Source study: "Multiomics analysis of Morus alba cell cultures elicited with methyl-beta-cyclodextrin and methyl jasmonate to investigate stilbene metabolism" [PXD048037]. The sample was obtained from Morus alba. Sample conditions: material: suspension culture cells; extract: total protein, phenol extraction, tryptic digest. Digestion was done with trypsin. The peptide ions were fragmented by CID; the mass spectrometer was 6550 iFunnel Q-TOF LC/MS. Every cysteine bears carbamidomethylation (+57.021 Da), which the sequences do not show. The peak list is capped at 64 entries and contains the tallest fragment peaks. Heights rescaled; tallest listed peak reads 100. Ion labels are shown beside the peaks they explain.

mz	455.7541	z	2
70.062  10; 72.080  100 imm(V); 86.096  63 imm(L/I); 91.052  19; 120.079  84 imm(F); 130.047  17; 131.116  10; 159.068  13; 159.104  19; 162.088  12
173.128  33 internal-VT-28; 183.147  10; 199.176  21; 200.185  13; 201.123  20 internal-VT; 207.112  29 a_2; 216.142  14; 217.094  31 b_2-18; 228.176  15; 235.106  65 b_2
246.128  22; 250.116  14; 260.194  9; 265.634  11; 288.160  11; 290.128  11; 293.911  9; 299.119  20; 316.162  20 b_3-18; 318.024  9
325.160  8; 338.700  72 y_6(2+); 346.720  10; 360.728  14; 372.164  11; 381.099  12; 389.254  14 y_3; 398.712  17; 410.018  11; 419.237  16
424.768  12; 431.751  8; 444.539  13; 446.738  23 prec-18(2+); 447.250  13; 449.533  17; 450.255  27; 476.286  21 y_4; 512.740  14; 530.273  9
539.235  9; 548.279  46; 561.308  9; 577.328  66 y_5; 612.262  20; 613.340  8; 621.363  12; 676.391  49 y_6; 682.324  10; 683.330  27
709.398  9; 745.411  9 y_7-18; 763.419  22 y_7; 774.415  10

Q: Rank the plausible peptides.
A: FSVTSTLR
Reliability: almost certain
Alternatives: none close

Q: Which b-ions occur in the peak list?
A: b2.